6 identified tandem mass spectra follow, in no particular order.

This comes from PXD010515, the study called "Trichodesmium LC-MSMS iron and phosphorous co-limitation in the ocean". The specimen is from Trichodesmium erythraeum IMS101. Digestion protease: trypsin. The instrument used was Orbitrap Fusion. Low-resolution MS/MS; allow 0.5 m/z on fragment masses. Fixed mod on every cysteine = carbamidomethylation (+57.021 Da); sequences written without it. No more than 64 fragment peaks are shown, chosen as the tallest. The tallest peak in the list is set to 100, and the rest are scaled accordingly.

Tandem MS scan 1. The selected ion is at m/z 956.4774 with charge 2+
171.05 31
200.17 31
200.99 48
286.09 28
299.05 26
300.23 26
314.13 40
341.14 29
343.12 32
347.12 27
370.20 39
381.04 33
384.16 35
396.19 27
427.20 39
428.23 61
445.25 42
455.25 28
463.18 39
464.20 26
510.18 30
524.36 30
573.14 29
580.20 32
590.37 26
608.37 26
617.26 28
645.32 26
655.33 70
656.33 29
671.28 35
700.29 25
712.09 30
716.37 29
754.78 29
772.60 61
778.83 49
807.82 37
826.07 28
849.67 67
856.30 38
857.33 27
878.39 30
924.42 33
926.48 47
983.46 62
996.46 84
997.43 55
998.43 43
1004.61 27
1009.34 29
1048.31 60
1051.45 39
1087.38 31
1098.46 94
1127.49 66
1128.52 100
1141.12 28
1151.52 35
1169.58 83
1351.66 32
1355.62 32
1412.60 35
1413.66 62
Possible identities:
* DM(+15.99)GQIELLPLDVQPGDR - 90%
Share of listed intensity explained: 9%
Backbone bonds with an ion: 4 of 16
Measured neutral mass: 1910.940 Da
Labelled peaks: y3 at 347.12, y6 at 671.28, y9 at 996.46, y12 at 1351.66, y9 isotope at 997.43

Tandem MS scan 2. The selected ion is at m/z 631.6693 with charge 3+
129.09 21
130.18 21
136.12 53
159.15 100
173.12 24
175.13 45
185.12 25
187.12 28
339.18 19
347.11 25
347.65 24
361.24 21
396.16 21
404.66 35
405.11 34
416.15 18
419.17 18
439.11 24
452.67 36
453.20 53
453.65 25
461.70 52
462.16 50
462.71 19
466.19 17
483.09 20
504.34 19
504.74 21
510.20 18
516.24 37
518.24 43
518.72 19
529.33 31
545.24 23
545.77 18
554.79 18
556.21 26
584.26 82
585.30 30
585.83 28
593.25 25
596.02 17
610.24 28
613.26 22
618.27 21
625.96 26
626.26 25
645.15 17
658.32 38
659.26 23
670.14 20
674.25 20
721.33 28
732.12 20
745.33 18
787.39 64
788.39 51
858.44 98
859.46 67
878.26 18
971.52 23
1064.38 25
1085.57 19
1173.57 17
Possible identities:
* GREIQHSNLAEELLQR - 99%
Share of listed intensity explained: 39%
Backbone bonds with an ion: 10 of 15
Measured neutral mass: 1891.986 Da
Labelled peaks: y1 at 175.13, y3 at 416.15, y4 at 529.33, y5 at 658.32, y6 at 787.39, y7 at 858.44, y8 at 971.52, y9 at 1085.57, b5 at 584.26, b6 at 721.33, b6^2 at 361.24, b7^2 at 404.66, b8^2 at 461.70, b9^2 at 518.24, b11^2 at 618.27, b8-H2O^2 at 452.67, parent-H2O^3 at 625.96, b5 isotope at 585.30, y7 isotope at 859.46

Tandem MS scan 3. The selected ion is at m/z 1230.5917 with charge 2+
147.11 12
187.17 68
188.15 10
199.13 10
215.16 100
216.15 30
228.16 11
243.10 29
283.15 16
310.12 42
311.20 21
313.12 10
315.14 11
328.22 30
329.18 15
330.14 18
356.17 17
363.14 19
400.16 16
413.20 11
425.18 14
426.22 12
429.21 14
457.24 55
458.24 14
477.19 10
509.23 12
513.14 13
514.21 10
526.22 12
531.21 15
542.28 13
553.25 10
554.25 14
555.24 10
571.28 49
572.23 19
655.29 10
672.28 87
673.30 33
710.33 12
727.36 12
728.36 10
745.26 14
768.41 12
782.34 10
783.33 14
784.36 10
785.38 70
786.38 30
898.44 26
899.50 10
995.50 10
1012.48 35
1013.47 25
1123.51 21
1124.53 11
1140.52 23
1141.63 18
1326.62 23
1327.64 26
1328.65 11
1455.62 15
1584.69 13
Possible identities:
* TLIESNSMEEWQNLLTNFYK - 99%
Share of listed intensity explained: 66%
Backbone bonds with an ion: 14 of 19
Measured neutral mass: 2459.169 Da
Labelled peaks: y1 at 147.11, y2 at 310.12, y4 at 571.28, y5 at 672.28, y6 at 785.38, y7 at 898.44, y8 at 1012.48, y9 at 1140.52, y10 at 1326.62, y11 at 1455.62, y12 at 1584.69, b2 at 215.16, b3 at 328.22, b7 at 745.26, y4-H2O at 553.25, y4-NH3 at 554.25, y5-NH3 at 655.29, y6-NH3 at 768.41, y8-NH3 at 995.50, b5-H2O at 526.22, b7-H2O at 727.36, a2 at 187.17, a4 at 429.21, y3 or b4 at 457.24, y9-NH3 or y18^2 at 1123.51, y4 isotope at 572.23, y5 isotope at 673.30, y6 isotope at 786.38, y7 isotope at 899.50, y8 isotope at 1013.47, y9 isotope at 1141.63

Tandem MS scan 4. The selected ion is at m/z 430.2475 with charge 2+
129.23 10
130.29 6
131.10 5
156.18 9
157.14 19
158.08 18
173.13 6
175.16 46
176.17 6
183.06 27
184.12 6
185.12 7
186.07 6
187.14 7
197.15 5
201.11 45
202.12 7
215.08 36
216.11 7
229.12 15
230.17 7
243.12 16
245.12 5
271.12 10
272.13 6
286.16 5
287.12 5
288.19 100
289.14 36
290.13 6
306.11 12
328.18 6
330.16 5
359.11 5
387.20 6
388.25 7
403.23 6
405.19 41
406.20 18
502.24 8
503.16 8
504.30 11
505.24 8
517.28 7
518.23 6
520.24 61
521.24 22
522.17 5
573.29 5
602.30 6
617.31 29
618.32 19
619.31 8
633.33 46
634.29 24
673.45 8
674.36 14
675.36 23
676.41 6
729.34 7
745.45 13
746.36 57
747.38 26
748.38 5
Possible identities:
* IEITDIR - 99%
Share of listed intensity explained: 36%
Backbone bonds with an ion: 6 of 6
Measured neutral mass: 858.480 Da
Labelled peaks: y1 at 175.16, y2 at 288.19, y3 at 403.23, y4 at 504.30, y5 at 617.31, y6 at 746.36, b2 at 243.12, y1-H2O at 157.14, y2-NH3 at 271.12, y6-NH3 at 729.34, a2 at 215.08, a3 at 328.18, y6 isotope at 747.38

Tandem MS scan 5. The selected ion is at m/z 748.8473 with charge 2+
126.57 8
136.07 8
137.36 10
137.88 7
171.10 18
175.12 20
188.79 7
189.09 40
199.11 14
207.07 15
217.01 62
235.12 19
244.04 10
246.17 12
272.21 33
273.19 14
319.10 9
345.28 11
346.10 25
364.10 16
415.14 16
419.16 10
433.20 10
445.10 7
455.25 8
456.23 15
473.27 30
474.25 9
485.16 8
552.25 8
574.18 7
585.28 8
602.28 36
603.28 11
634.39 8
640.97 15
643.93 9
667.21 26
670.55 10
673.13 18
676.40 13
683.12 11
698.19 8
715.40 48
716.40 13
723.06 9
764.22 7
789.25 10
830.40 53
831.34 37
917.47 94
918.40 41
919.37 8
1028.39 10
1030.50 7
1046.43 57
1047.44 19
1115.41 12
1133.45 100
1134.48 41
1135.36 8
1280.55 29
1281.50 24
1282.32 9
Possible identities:
* SEFSESDLEQVAR - 99%
Share of listed intensity explained: 71%
Backbone bonds with an ion: 11 of 12
Measured neutral mass: 1495.680 Da
Labelled peaks: y1 at 175.12, y2 at 246.17, y3 at 345.28, y4 at 473.27, y5 at 602.28, y6 at 715.40, y7 at 830.40, y8 at 917.47, y9 at 1046.43, y10 at 1133.45, y11 at 1280.55, y11^2 at 640.97, b2 at 217.01, b3 at 364.10, b6 at 667.21, y4-H2O at 455.25, y4-NH3 at 456.23, y5-NH3 at 585.28, y9-H2O at 1028.39, y10-H2O at 1115.41, b2-H2O at 199.11, b3-H2O at 346.10, b4-H2O at 433.20, b7-H2O at 764.22, a2 at 189.09, a5 at 552.25, y4 isotope at 474.25, y5 isotope at 603.28, y6 isotope at 716.40, y8 isotope at 918.40, y9 isotope at 1047.44, y10 isotope at 1134.48, y11 isotope at 1281.50

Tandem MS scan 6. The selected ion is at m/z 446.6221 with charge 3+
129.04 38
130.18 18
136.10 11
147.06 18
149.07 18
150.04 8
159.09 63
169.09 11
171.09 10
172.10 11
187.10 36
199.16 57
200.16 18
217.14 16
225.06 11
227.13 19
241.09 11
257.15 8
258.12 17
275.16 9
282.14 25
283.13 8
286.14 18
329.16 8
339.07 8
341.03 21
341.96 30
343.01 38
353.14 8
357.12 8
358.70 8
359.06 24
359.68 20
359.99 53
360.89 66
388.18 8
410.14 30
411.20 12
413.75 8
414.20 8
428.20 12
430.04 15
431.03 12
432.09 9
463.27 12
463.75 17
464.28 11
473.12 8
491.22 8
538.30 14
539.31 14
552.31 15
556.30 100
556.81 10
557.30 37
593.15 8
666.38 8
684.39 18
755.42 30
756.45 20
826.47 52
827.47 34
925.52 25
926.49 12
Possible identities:
* IISVVAAKPALQK - 99%
Share of listed intensity explained: 43%
Backbone bonds with an ion: 9 of 12
Measured neutral mass: 1336.844 Da
Labelled peaks: y1 at 147.06, y2 at 275.16, y3 at 388.18, y5 at 556.30, y6 at 684.39, y6^2 at 343.01, y7 at 755.42, y8 at 826.47, y8^2 at 414.20, y9 at 925.52, y9^2 at 463.75, y11^2 at 556.81, b2 at 227.13, y1-H2O at 129.04, y2-H2O at 257.15, y2-NH3 at 258.12, y5-H2O at 538.30, y5-NH3 at 539.31, a2 at 199.16, a3 at 286.14, y8 isotope at 827.47, y9 isotope at 926.49